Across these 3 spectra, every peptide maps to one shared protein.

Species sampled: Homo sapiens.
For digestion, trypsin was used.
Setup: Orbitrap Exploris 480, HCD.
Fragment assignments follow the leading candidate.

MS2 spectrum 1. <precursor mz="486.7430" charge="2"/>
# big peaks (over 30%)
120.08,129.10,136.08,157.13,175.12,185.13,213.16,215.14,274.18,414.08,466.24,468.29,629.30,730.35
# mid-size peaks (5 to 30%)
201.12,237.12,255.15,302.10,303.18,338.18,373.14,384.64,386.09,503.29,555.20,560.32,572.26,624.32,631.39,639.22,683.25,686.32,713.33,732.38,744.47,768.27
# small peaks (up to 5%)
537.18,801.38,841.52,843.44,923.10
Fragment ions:
175.12 y1+
338.18 y2+
466.24 y3+
629.30 y4+
730.35 y5+
843.44 y6+
713.33 y5-NH3+
215.14 a2+
136.08 Imm-Y
Top candidate: ELTYQYR
Certainty: high

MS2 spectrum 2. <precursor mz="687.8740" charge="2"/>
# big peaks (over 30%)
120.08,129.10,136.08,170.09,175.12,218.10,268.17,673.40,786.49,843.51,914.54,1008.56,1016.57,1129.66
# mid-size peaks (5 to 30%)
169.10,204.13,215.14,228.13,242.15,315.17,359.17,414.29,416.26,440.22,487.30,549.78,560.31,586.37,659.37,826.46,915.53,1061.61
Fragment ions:
175.12 y1+
416.26 y3+
487.30 y4+
586.37 y5+
786.49 y7+
915.53 y8+
1016.57 y9+
1129.66 y10+
359.17 b3+
218.10 a2+
Top candidate: NMLTESLVALQR
Certainty: high

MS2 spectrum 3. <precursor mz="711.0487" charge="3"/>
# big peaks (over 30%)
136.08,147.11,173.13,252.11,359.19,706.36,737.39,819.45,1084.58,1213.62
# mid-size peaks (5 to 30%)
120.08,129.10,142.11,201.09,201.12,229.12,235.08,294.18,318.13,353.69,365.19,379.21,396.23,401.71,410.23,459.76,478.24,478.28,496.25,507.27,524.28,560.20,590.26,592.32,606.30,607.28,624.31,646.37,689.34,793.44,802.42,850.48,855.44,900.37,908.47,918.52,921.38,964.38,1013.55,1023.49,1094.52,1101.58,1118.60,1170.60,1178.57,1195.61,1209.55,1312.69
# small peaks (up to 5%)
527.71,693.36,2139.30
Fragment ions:
147.11 y1+
359.19 y3+
496.25 y4+
624.31 y5+
737.39 y6+
850.48 y7+
1013.55 y8+
507.27 y8++
1084.58 y9+
1213.62 y10+
1312.69 y11+
252.11 b2+
365.19 b3+
478.28 b4+
592.32 b5+
706.36 b6+
353.69 b6++
819.45 b7+
410.23 b7++
918.52 b8+
459.76 b8++
524.28 b9++
1118.60 b10+
129.10 y1-H2O+
478.24 y4-H2O+
606.30 y5-H2O+
607.28 y5-NH3+
1195.61 y10-H2O+
235.08 b2-NH3+
689.34 b6-NH3+
802.42 b7-NH3+
401.71 b7-NH3++
1101.58 b10-NH3+
201.09 EA internal
201.12 VE-CO internal
229.12 VE internal
379.21 IQH internal
136.08 Imm-Y
Top candidate: NHILNNLVEAYLIQHPDK
Certainty: high

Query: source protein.
E3 ubiquitin-protein ligase CHFR (CHFR, Q96EP1).

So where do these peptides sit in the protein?
NHILNNLVEAYLIQHPDK (352-369), NMLTESLVALQR (573-584), ELTYQYR (611-617).

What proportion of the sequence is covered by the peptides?
6%, that is 37 of 664 residues.